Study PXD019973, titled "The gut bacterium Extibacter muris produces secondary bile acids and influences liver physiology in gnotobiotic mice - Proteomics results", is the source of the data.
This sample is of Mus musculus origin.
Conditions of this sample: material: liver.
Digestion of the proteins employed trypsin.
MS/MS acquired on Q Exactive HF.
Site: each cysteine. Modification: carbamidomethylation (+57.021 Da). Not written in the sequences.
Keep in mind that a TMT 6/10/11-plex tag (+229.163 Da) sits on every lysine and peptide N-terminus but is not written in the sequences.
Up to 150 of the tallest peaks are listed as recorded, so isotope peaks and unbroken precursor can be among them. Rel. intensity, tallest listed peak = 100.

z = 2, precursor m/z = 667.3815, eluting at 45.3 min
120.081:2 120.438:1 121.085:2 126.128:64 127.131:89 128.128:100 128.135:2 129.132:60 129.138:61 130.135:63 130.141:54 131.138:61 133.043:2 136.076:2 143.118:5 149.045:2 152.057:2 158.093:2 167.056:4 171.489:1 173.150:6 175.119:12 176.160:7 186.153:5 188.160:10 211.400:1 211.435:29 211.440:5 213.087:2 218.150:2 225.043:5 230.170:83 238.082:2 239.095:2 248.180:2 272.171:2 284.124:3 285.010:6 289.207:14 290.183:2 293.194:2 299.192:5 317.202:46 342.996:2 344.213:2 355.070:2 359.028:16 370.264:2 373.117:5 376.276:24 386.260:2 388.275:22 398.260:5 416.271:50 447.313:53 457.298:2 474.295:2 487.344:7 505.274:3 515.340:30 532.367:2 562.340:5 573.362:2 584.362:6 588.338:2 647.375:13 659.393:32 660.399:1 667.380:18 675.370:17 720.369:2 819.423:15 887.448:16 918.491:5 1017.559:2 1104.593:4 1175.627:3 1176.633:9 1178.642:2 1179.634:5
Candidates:
- SVVCPDAK | 0.99
Mods: only the fixed ones
Chemical formula: C52[13C]8H102N12[15N]2O17S
Monoisotopic mass: 1332.7477 Da
Bond coverage: 7 of 7
Source protein: Progranulin (Grn, P28798)
Stretches of unproven order: none
Ions assigned:
  126.13 tag reporter
  127.13 tag reporter
  128.13 tag reporter
  128.14 tag reporter
  129.13 tag reporter
  129.14 tag reporter
  130.14 tag reporter
  130.14 tag reporter
  131.14 tag reporter
  133.04 Imm-C(cam)
  213.09 int PD
  230.17 whole tag
  284.12 int PDA
  289.21 a1
  317.20 b1
  373.12 int CPD
  376.28 y1
  388.28 a2
  398.26 b2-18
  416.27 b2
  447.31 y2
  487.34 a3
  515.34 b3
  562.34 y3
  647.38 a4
  659.39 y4
  660.40 y4 isotope
  667.38 precursor(2+)
  675.37 b4
  819.42 y5
  887.45 b6
  918.49 y6
  1017.56 y7